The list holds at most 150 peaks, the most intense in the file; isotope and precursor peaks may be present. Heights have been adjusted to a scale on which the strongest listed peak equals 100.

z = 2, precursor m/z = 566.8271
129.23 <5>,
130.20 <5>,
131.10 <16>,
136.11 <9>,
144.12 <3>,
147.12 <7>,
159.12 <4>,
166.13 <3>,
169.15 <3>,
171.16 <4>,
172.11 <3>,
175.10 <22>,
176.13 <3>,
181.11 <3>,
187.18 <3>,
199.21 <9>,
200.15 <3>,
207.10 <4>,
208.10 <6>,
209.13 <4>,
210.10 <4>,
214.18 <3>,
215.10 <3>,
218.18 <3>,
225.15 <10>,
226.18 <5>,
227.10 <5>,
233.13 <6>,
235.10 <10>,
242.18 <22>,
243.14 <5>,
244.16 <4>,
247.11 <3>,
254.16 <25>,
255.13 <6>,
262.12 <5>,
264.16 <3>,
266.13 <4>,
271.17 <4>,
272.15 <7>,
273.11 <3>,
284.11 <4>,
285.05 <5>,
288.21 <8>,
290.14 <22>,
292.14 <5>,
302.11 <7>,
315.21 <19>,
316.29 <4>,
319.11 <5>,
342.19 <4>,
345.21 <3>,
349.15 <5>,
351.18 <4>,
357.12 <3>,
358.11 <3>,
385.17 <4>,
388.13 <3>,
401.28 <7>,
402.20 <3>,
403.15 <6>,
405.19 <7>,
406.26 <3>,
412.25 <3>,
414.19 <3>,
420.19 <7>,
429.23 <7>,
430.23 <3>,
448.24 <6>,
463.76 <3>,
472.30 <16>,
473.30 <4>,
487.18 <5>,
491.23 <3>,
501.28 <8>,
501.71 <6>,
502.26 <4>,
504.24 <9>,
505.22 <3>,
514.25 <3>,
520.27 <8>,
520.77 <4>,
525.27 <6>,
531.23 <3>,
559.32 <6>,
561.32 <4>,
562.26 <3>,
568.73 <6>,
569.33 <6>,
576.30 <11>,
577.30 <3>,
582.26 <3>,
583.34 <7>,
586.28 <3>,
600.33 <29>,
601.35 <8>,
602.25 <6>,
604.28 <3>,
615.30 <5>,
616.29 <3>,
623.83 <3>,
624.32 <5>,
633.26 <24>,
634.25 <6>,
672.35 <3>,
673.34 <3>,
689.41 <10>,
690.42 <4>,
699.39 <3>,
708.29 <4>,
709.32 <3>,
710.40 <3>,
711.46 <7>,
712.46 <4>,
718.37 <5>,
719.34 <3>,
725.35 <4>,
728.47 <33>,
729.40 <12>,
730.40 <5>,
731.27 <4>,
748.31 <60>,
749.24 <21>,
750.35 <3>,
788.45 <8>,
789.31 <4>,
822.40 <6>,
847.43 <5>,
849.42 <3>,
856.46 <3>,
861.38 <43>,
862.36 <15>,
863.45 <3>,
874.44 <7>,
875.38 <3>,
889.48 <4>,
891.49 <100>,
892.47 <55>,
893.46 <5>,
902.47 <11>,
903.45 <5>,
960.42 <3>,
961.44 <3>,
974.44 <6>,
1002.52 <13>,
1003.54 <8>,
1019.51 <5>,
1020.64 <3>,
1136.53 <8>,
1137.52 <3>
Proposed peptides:
#1 LQYQQAILR - near certain
Modifications: none | Precursor mass error: -0.3 ppm | Share of listed intensity explained: 34% | Bond coverage: 8 of 8 | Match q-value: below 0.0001 | From protein: Chromosome segregation ATPase-like protein (Tery_1497, Q115P0) | Protein positions: 1104-1112 | Taxon: Trichodesmium erythraeum | Precursor neutral mass: 1131.640 Da
Interpreted peaks: y1 175.10, y2 288.21, y3 401.28, y4 472.30, y5 600.33, y6 728.47, y7 891.49, y8 1019.51, b2 242.18, b3 405.19, y2-NH3 271.17, y5-NH3 583.34, y7-NH3 874.44, y8-NH3 1002.52, b2-NH3 225.15, b3-NH3 388.13, a2 214.18, imm. Y 136.11, y4 iso1 473.30, y5 iso1 601.35, y6 iso1 729.40, y7-NH3 iso1 875.38, y7 iso1 892.47, y8-NH3 iso1 1003.54, y8 iso1 1020.64

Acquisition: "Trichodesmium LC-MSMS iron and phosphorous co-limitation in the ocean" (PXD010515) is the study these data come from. Species: Trichodesmium erythraeum IMS101. Recorded for this sample: strain: IMS101. Enzymatic digestion was performed using trypsin. Spectrometer: Orbitrap Fusion. Low-resolution MS/MS; allow 0.5 m/z on fragment masses.